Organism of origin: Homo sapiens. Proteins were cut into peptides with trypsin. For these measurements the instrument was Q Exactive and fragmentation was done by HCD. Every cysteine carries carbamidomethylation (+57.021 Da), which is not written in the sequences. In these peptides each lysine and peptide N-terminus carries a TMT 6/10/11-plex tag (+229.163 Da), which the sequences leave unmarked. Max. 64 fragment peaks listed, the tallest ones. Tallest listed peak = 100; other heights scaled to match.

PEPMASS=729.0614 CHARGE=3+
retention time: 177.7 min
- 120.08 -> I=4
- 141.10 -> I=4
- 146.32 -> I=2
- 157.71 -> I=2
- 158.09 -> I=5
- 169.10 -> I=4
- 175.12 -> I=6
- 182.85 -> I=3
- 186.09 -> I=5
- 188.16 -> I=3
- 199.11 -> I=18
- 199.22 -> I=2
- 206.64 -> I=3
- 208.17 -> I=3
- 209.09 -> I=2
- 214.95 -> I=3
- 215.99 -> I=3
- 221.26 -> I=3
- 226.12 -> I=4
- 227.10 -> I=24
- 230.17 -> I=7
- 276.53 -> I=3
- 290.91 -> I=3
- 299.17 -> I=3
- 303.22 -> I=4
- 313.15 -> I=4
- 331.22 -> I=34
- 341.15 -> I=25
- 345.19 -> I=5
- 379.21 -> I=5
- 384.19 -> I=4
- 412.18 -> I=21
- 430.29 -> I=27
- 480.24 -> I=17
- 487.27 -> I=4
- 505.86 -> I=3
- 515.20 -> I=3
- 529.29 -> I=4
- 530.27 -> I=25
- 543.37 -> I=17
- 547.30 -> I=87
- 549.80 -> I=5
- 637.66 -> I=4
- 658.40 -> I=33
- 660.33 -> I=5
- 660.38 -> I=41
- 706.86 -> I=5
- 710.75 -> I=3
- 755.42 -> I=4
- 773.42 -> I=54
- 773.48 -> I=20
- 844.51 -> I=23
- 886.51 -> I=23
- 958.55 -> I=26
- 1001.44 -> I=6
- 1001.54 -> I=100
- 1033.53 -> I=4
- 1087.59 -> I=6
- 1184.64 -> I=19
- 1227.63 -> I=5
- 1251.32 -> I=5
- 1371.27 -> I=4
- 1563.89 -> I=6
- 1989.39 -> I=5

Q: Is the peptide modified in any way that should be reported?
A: No, there is none to report.

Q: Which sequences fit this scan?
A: {"TVLDDLDPENALLPAGFR": "99%"}

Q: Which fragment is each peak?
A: 175.12 y1+ +R | 379.21 y3+ +GF | 547.30 y5+ +PA | 660.38 y6+ +L | 844.51 y8+ +AL | 958.55 y9+ +N | 1087.59 y10+ +E | 1184.64 y11+ +P | 331.22 b1+ +T | 430.29 b2+ +V | 543.37 b3+ +L | 658.40 b4+ +D | 773.42 b5+ +D | 886.51 b6+ +L | 1001.54 b7+ +D | 1227.63 b9+ +PE | 158.09 y1-NH3+ | 530.27 y5-NH3+ | 755.42 b5-H2O+ | 303.22 a1+ | 141.10 int. PA-CO | 169.10 int. PA | 186.09 int. NA | 199.11 int. PE-CO | 209.09 int. PE-H2O | 226.12 int. PAG | 227.10 int. PE | 299.17 int. NAL | 341.15 int. PEN | 412.18 int. PENA | 120.08 Imm-F | 230.17 cleaved tag